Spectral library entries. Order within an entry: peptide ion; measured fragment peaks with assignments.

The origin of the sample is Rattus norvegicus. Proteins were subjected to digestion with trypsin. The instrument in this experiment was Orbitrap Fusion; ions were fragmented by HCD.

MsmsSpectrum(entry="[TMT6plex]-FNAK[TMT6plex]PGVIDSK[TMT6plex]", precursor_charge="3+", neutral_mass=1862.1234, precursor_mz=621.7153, data={
    155.081: (479, "int. PG"),
    173.150: 410,
    176.160: 422,
    186.153: 554,
    188.160: 724,
    230.170: (9999, "intact tag"),
    254.150: (683, "int. PGV"),
    313.244: 522,
    349.244: (920, "a1"),
    376.277: (934, "y1"),
    377.239: (1247, "b1"),
    446.295: 1485,
    460.293: (1642, "b4 2+"),
    463.287: (341, "a2"),
    463.308: (4526, "y2"),
    482.261: (367, "int. PGVID"),
    491.282: (1875, "b2"),
    534.325: (1045, "a3"),
    537.330: (1068, "b6 2+"),
    543.346: (471, "int. NAK[TMT6plex]"),
    562.320: (1495, "b3"),
    572.867: 1487,
    578.336: (1705, "y3"),
    579.345: 1927,
    586.865: (821, "b7 2+"),
    690.415: 371,
    691.420: (1178, "y4"),
    700.920: (987, "b9 2+"),
    733.458: 328,
    734.456: 386,
    761.453: 782,
    762.452: 1045,
    764.460: 769,
    765.460: 958,
    787.437: 459,
    847.510: (536, "y6"),
    853.008: 450,
    853.508: 1111,
    919.578: (458, "b4"),
    944.562: (3774, "y7")
})
Reliability: confident

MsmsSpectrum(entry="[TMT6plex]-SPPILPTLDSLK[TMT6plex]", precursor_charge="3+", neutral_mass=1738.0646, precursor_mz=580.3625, data={
    120.081: 689,
    171.113: (1245, "int. PT-CO"),
    173.149: 369,
    176.159: 363,
    181.097: (1094, "int. PT-H2O"),
    187.144: 355,
    193.634: 1010,
    199.107: (822, "int. PT"),
    230.170: (6052, "intact tag"),
    248.180: 611,
    294.181: 475,
    308.197: (840, "int. PPI"),
    317.202: (2879, "b1"),
    352.255: 385,
    376.276: (9999, "y1"),
    384.245: 885,
    393.286: 565,
    414.255: (564, "b2"),
    421.281: (961, "int. PPIL"),
    427.219: (865, "int. PTLD"),
    489.360: (1562, "y2"),
    491.249: 407,
    523.344: 690,
    545.329: 498,
    562.356: 560,
    576.393: (3426, "y3"),
    596.398: (2688, "a4"),
    624.393: (6429, "b4"),
    638.317: 537,
    639.321: 601,
    673.409: (372, "y4-H2O"),
    691.419: (3227, "y4"),
    709.482: (1245, "a5"),
    737.477: (4148, "b5"),
    804.503: (1325, "y5"),
    905.551: (974, "y6"),
    915.535: 729,
    917.567: (372, "b7-H2O"),
    984.593: (404, "y7-H2O"),
    1002.604: (1049, "y7")
})
Reliability: confident

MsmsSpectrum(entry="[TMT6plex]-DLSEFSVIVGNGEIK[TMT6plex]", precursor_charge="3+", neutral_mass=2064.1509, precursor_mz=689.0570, data={
    120.081: (3906, "immonium F"),
    136.076: 1053,
    175.119: 915,
    230.170: (8559, "intact tag"),
    248.181: 1456,
    343.254: 767,
    365.239: 925,
    376.276: (9999, "y1"),
    398.261: 803,
    445.727: 1090,
    447.313: 2756,
    456.245: 760,
    458.282: (809, "b2"),
    473.329: 1103,
    489.360: (3779, "y2"),
    506.769: 1078,
    523.344: 1485,
    525.306: 1405,
    545.314: (907, "b3"),
    610.340: 1548,
    618.366: 1561,
    639.361: 788,
    651.403: 1391,
    674.357: (3979, "b4"),
    675.425: (1968, "y4"),
    716.367: 1378,
    754.427: 863,
    757.410: 1665,
    766.431: 1077,
    787.403: 947,
    821.425: (2005, "b5"),
    846.488: (2507, "y6"),
    858.453: 1028,
    890.446: (4431, "b6-H2O"),
    908.456: (3972, "b6"),
    926.013: 1442,
    945.556: (810, "y7"),
    989.515: (2029, "b7-H2O"),
    1007.526: (2822, "b7"),
    1120.608: (776, "b8")
})
Reliability: confident

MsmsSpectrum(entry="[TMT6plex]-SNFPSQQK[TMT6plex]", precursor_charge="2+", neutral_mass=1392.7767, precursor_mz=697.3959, data={
    173.149: 622,
    176.159: 621,
    188.159: 801,
    230.170: (9999, "intact tag"),
    289.207: (1012, "a1"),
    317.202: (2618, "b1"),
    376.276: (3287, "y1"),
    403.251: (1563, "a2"),
    431.245: (6512, "b2"),
    441.209: (571, "int. PSQQ"),
    487.308: (552, "y2-NH3"),
    504.335: (2154, "y2"),
    550.319: (7047, "a3"),
    578.314: (4530, "b3"),
    587.372: 1176,
    588.375: 1482,
    615.367: (916, "y3-NH3"),
    632.393: (1321, "y3"),
    658.352: 686,
    664.395: 634,
    665.398: 1732,
    688.391: (550, "parent-H2O 2+"),
    688.884: (1483, "parent-NH3 2+"),
    719.426: (1460, "y4"),
    740.414: 536,
    741.418: 911,
    762.399: (942, "b5"),
    816.478: (7991, "y5"),
    862.462: (910, "a6"),
    890.457: (1172, "b6"),
    963.546: (1594, "y6"),
    1018.516: (904, "b7"),
    1036.526: 848,
    1077.590: (746, "y7"),
    1164.622: 1248,
    1218.635: 876,
    1221.646: 561,
    1235.660: 2430,
    1238.668: 1543,
    1239.665: 1769
})
Reliability: confident

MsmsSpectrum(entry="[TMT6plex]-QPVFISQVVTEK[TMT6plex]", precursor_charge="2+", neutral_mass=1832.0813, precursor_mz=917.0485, data={
    120.081: (775, "immonium F"),
    138.055: 303,
    169.133: (1802, "int. PV-CO"),
    173.149: 881,
    175.119: 438,
    175.156: 604,
    176.160: 647,
    181.599: 1248,
    183.113: 408,
    186.153: 759,
    188.160: 532,
    197.128: (1931, "int. PV"),
    216.098: (608, "int. SQ"),
    230.170: (9999, "intact tag"),
    233.165: 837,
    247.197: 1577,
    248.181: 1599,
    315.166: (434, "int. SQV"),
    330.234: (4370, "a1"),
    344.197: (2258, "int. PVF"),
    358.229: (5556, "b1"),
    376.277: (2467, "y1"),
    429.287: 369,
    455.283: (727, "b2"),
    457.281: (348, "int. PVFI"),
    505.319: (1085, "y2"),
    526.356: (796, "a3"),
    544.313: (306, "int. PVFIS"),
    554.351: (1703, "b3"),
    606.367: (1598, "y3"),
    673.425: (787, "a4"),
    701.419: (1741, "b4"),
    705.435: (1194, "y4"),
    771.441: 334,
    786.507: (375, "a5"),
    804.504: (625, "y5"),
    814.502: (809, "b5"),
    901.536: (454, "b6"),
    1019.597: (544, "y7"),
    1029.591: (586, "b7")
})
Reliability: confident